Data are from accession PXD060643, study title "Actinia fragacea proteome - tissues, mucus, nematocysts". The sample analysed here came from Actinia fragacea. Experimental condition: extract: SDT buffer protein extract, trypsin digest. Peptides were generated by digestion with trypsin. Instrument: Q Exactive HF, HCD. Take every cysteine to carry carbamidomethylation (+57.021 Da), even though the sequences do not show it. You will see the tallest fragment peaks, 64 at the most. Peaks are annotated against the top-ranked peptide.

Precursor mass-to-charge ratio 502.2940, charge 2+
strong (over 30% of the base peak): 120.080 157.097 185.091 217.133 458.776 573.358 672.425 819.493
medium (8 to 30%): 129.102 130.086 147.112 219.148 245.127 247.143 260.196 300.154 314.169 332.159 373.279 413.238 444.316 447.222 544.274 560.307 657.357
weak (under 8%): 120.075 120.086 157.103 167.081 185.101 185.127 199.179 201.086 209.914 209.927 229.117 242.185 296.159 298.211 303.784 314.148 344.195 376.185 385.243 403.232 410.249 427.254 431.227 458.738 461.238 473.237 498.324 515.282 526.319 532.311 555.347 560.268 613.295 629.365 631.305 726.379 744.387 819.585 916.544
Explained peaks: [(147.11, "y1"), (260.20, "y2"), (373.28, "y3"), (444.32, "y4"), (573.36, "y5"), (672.43, "y6"), (819.49, "y7"), (410.25, "y7 2+"), (916.54, "y8"), (458.78, "y8 2+"), (185.09, "b2"), (332.16, "b3"), (431.23, "b4"), (560.27, "b5"), (631.31, "b6"), (744.39, "b7"), (129.10, "y1-H2O"), (130.09, "y1-NH3"), (242.19, "y2-H2O"), (555.35, "y5-H2O"), (167.08, "b2-H2O"), (314.15, "b3-H2O"), (613.30, "b6-H2O"), (726.38, "b7-H2O"), (157.10, "a2"), (403.23, "a4"), (185.13, "internal AL"), (201.09, "internal EA"), (217.13, "internal PF-CO"), (219.15, "internal FV-CO"), (229.12, "internal VE"), (245.13, "internal PF"), (247.14, "internal FV"), (296.16, "internal EAL-H2O"), (298.21, "internal ALL"), (300.15, "internal VEA"), (314.17, "internal EAL"), (344.20, "internal PFV"), (376.19, "internal FVE"), (413.24, "internal VEAL"), (427.25, "internal EALL"), (447.22, "internal FVEA"), (473.24, "internal PFVE"), (544.27, "internal PFVEA"), (657.36, "internal PFVEAL"), (120.08, "imm F")]
Match: SPFVEALLK
How sure: almost certain, 99%
Competing matches: none
Theoretical neutral mass: 1002.5750 Da | Explained intensity: 93% | Cleavages seen: 8 of 8 | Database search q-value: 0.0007 | Protein match: Endoplasmin-like (LOC116304863, A0A6P8IX34) | Protein positions: 588-596 | Measured neutral mass: 1002.573 Da | Residues whose order the peaks leave open: none